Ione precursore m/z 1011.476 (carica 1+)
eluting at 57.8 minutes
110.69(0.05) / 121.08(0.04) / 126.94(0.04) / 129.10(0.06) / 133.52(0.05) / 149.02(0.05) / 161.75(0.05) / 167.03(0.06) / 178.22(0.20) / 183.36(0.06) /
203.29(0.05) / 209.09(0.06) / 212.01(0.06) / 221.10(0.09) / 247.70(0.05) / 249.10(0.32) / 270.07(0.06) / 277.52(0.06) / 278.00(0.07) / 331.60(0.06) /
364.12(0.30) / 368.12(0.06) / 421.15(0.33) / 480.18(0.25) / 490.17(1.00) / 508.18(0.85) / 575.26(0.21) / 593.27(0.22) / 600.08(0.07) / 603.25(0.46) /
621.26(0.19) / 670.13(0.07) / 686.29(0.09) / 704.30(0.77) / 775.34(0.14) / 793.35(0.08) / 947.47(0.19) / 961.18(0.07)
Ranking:
* (pyro)-QHDGSITASL | 99%
PTMs: cyclisation to pyroglutamate on the N-terminus
Chemical formula: C42H66N12O17
Calculated monoisotopic mass: 1010.4669 Da
Share of listed intensity explained: 73%
Bond coverage: 6 of 9
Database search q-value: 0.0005
Organism: Homo sapiens
Neutral mass: 1010.469 Da
Annotated peaks:
- a2, 221.10
- b2, 249.10
- b3, 364.12
- b4, 421.15
- a5, 480.18
- b5-H2O, 490.17
- b5, 508.18
- a6, 593.27
- b6-H2O, 603.25
- b6, 621.26
- b7-H2O, 704.30
- b8-H2O, 775.34
- b8, 793.35

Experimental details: Organism: Homo sapiens. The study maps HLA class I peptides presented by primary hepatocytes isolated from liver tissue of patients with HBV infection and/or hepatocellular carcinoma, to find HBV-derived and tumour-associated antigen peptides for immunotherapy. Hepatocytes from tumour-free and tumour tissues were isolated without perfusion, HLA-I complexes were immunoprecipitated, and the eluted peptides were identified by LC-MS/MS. The sample: extract: HLA-I bound peptides (immunoprecipitation). Peptides analyzed as is, no protease digest. The fragmentation method was HCD, and the measurements were made on Orbitrap Fusion Lumos.